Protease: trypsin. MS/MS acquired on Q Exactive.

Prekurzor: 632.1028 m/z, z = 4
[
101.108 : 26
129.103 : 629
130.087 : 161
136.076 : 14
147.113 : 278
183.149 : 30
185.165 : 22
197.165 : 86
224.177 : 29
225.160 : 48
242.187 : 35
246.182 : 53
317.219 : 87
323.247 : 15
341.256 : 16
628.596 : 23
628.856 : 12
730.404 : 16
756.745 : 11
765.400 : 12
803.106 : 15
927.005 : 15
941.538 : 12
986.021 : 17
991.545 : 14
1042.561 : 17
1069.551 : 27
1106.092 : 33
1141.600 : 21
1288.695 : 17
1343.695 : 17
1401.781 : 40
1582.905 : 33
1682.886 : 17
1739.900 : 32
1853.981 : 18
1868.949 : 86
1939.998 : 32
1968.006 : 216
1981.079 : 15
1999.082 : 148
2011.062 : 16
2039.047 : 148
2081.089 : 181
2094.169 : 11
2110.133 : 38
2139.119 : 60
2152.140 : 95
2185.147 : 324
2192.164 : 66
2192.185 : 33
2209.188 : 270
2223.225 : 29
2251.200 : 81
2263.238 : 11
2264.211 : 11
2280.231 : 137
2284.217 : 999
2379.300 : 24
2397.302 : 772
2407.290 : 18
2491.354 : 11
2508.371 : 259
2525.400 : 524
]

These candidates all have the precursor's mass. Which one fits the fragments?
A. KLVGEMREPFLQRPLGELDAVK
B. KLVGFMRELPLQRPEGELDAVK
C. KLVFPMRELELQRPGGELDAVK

It is A, KLVGEMREPFLQRPLGELDAVK. Count of matched b and y ions: 16 for A, 13 for B and 13 for C.

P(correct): 99%
Explained peaks:
  101.108 a1
  129.103 y1-H2O
  130.087 y1-NH3
  147.113 y1
  224.177 b2-H2O
  225.160 b2-NH3
  242.187 b2
  246.182 y2
  317.219 y3
  323.247 b3-H2O
  341.256 b3
  941.538 y9
  1582.905 y14
  1981.079 b17
  1999.082 y17
  2094.169 b18
  2110.133 y18-H2O
  2185.147 y19
  2192.164 b19-NH3
  2209.188 b19
  2280.231 b20
  2284.217 y20
  2379.300 b21
  2397.302 y21
  2525.400 precursor